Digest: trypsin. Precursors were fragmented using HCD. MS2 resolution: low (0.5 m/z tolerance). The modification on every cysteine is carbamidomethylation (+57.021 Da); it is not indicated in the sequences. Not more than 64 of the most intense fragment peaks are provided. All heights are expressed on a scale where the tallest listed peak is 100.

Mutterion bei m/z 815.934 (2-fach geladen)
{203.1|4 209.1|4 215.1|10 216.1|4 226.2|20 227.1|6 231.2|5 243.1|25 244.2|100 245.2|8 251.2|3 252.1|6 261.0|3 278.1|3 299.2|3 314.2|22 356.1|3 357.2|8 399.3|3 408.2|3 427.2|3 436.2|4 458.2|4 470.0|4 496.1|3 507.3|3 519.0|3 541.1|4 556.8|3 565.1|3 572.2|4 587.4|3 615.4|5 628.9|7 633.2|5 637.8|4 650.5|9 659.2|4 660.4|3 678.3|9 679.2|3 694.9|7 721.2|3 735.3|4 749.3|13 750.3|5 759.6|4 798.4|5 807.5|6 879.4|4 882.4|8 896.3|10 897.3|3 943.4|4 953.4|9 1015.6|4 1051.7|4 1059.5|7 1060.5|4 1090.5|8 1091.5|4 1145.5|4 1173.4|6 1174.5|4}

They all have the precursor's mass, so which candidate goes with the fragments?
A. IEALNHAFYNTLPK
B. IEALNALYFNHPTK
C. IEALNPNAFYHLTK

Option A. The b and y ions that match come to 22 for A, 8 for B and 9 for C.

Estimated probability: 99%
Peak identities:
244.2,y2
357.2,y3
458.2,y4
572.2,y5
735.3,y6
882.4,y7
953.4,y8
1090.5,y9
243.1,b2
314.2,b3
427.2,b4
541.1,b5
678.3,b6
749.3,b7
896.3,b8
1059.5,b9
1173.4,b10
226.2,y2-H2O
879.4,b8-NH3
215.1,a2
399.3,a4
650.5,y11-H2O++ or a6
679.2,b6 M+1
750.3,b7 M+1
897.3,b8 M+1
1060.5,b9 M+1
1091.5,y9 M+1
1174.5,b10 M+1